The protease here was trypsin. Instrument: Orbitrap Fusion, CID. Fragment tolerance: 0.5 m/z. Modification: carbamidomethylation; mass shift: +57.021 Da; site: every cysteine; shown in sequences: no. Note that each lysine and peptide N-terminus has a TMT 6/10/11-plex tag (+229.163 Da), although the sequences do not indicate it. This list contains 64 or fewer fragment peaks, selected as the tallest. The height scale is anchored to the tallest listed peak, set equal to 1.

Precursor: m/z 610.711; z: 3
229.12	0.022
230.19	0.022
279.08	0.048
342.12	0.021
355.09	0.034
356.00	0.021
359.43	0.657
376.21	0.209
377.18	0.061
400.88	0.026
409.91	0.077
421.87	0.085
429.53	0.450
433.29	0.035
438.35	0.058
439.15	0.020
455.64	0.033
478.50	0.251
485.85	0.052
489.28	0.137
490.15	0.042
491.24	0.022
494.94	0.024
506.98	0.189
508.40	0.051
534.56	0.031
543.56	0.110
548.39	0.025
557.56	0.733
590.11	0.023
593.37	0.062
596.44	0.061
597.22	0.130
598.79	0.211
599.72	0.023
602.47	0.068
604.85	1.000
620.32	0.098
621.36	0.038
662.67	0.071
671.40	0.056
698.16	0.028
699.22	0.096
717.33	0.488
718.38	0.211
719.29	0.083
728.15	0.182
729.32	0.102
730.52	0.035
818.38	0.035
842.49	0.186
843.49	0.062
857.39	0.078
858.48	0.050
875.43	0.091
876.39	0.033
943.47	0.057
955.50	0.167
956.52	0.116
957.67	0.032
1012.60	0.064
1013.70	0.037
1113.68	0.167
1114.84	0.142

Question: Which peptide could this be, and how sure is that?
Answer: LGLTDLIGTPMLK, 0.99

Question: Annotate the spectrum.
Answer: precursor-H2O(3+) 604.85, b(9)(2+) 557.56, y(4)(2+) 359.43, y(4) 717.33, b(7)(2+) 478.50, y(4) 13C 718.38, y(1) 376.21, b(8)(2+) 506.98, b(6) 842.49, b(12)(2+) 728.15, b(7) 955.50, b(9) 1113.68, b(9) 13C 1114.84, y(2) 489.28, b(7) 13C 956.52, y(3) 620.32, y(6) 875.43, b(6)(2+) 421.87, b(8) 1012.60, b(6) 13C 843.49, y(1) 13C 377.18, y(6)(2+) 438.35, b(11)(2+) 671.40, y(2) 13C 490.15, y(3) 13C 621.36, b(8) 13C 1013.70, y(5) 818.38, y(6) 13C 876.39, y(7)(2+) 494.94

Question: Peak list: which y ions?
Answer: y1, y2, y3, y4, y5, y6 and y7.

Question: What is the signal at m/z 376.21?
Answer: The identity of the m/z 376.21 peak is y(1): the last residue (K), charge 1+.

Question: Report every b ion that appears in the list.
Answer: b6, b7, b8, b9, b11 and b12.

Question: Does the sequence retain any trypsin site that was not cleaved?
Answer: No missed cleavages.